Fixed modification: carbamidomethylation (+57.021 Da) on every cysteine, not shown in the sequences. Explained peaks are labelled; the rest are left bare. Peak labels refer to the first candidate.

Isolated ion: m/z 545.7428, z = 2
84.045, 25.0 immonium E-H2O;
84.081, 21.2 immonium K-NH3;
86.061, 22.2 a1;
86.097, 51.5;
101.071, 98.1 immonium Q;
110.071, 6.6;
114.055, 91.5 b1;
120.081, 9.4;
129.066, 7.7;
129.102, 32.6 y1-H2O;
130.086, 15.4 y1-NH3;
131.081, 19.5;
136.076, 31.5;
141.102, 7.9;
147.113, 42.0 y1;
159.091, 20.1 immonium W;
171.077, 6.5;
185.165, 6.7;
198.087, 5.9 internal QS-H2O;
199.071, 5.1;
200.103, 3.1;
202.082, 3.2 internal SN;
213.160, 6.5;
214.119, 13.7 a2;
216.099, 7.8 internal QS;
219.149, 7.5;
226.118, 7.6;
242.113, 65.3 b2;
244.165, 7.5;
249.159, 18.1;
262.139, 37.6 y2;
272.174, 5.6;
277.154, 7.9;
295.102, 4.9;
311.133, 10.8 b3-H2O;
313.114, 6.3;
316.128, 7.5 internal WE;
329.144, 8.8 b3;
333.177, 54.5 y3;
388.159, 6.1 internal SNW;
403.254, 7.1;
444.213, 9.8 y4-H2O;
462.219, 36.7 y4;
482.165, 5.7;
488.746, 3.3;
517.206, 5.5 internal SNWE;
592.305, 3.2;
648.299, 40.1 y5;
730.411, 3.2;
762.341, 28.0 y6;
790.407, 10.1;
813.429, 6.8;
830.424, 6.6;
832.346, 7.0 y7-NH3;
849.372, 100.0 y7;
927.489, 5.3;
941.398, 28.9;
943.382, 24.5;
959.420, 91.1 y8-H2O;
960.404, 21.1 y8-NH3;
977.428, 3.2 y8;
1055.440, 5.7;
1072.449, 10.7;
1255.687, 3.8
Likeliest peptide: [Acetyl]-AQSNWEADK [99%]
Modifications: acetylation on the N-terminus | Formula: C46H67N13O18 | Theoretical neutral mass: 1089.4727 Da | Mass error: -1.5 ppm | Backbone bonds with an ion: 8 of 8 | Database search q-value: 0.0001 | Neutral mass: 1089.471 Da | Order not fixed by the main ion series: none

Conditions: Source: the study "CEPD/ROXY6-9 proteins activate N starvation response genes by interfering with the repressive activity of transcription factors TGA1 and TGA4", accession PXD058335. The sample under study is from Arabidopsis thaliana. Proximity labeling (TurboID) was used to identify proteins near the glutaredoxin-like protein ROXY9/CEPD in Arabidopsis roots, to understand how CEPDs activate nitrogen starvation response genes through TGA1/TGA4 transcription factors. Roots from UBQ10:HA2-TurboID-ROXY9 lines (cepd quadruple mutant background) and a UBQ10:HA2-TurboID control line, grown under full-nutrition or full-to-low nitrogen transfer regimes, were biotin-labeled in 4 independent experiments. Sample conditions: strain: Col-0; material: root; treatment: biotin 150 µM, 1 h; extract: streptavidin pull-down of biotinylated proteins. Digestion of the proteins employed trypsin. The mass spectrometer used for acquisition was Q Exactive HF. Fragments with a clear isotope pattern were recalculated as singly charged ions.